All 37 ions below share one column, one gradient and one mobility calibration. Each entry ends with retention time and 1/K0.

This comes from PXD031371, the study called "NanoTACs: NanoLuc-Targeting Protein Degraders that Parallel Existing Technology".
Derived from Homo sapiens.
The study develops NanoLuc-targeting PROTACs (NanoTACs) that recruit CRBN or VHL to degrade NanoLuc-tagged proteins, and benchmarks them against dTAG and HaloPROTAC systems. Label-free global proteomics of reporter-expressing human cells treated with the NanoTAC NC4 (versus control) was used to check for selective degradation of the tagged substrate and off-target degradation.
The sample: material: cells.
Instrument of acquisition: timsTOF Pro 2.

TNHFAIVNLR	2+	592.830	58.2	0.912
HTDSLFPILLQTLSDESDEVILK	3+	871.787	115.1	0.959
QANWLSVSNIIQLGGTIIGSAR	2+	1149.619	116.6	1.268
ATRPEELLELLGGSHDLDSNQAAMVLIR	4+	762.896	105.9	1.007
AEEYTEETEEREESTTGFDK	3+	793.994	54.8	0.927
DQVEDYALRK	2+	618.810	44.8	0.904
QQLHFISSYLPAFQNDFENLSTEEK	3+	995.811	105.0	1.046
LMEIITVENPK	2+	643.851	76.0	0.955
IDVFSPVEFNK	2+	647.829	89.9	0.922
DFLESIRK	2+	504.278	58.9	0.827
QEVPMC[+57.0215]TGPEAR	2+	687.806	45.4	0.923
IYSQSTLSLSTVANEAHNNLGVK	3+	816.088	86.5	1.066
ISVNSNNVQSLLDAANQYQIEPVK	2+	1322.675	101.0	1.303
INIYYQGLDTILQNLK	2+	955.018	111.7	1.135
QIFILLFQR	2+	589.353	103.2	0.901
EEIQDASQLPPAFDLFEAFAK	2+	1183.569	115.4	1.258
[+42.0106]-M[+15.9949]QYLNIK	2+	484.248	14.8	0.793
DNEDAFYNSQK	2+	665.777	44.7	0.928
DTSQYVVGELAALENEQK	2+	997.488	98.9	1.145
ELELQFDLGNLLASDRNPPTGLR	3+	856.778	106.7	1.051
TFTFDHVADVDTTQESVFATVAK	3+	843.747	95.7	1.021
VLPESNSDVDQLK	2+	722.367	55.5	0.974
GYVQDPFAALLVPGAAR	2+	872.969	106.0	1.072
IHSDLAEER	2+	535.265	15.1	0.842
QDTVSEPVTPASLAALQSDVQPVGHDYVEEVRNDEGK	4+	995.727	95.3	1.086
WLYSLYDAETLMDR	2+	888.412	105.5	1.084
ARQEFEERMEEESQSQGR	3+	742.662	44.6	0.906
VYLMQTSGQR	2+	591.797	46.2	0.877
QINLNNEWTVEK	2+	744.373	79.5	0.980
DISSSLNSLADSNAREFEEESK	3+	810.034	91.0	0.927
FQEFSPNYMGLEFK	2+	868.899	96.5	1.075
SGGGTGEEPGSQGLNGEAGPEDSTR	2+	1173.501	47.5	1.163
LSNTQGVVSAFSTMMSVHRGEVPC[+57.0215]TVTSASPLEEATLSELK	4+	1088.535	106.0	1.142
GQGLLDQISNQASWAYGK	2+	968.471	95.4	1.130
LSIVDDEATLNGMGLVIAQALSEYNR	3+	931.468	118.5	1.121
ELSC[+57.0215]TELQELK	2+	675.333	65.2	0.960
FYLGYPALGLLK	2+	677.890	105.1	0.968